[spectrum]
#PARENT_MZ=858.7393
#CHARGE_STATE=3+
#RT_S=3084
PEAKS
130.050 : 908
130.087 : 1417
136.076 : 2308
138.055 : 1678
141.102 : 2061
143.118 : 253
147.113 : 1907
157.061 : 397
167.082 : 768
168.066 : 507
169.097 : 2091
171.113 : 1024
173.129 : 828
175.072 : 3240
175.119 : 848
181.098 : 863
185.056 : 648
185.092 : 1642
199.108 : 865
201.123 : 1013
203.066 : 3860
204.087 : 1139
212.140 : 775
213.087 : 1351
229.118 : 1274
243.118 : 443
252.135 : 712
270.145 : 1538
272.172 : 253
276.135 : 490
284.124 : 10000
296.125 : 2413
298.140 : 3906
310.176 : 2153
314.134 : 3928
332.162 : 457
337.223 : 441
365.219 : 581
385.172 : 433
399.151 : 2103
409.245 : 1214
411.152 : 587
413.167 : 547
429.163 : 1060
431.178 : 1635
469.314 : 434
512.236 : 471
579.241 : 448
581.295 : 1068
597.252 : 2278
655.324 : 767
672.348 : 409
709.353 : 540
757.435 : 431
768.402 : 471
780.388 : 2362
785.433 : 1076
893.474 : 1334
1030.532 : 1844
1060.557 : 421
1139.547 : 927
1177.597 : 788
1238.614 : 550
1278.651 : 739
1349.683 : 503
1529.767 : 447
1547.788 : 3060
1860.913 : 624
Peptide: DSLDPADPTDPTATFHLAQGDVYK 0.99
Chemical formula: C113H168N28O41; Theoretical neutral mass: 2573.1922 Da; Cleavages seen: 15 of 23
Fragment annotation: 284.124 = int(DPA); 314.134 = int(DPT); 298.140 = b3-18; 203.066 = b2; 175.072 = a2; 1547.788 = y14; 296.125 = int(DPT-18); 780.388 = y7; 136.076 = immonium Y; 597.252 = int(PADPTD); 310.176 = y2; 399.151 = int(DPAD); 147.113 = y1; 1030.532 = y9; 431.178 = b4; 270.145 = int(PTA); 130.087 = y1-17; 893.474 = y8; 409.245 = y3; 581.295 = y5; 429.163 = int(DPTD); 1177.597 = y10; 655.324 = int(PTATFH); 1278.651 = y11; 252.135 = int(PTA-18); 185.056 = b2-18; 1860.913 = y17; 413.167 = b4-18; 709.353 = y6; 1349.683 = y12; 512.236 = int(PTDPT); 1529.767 = y14-18; 385.172 = int(ADPT)

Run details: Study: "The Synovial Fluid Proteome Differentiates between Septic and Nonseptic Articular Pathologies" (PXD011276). The sample under study is from Equus caballus. Recorded for this sample: material: synovial fluid; health: healthy; collection: post mortem, abattoir; extract: ProteoMiner low-abundance protein enrichment, on-bead tryptic digest. Peptides were generated by digestion with trypsin. Data acquired on Q Exactive.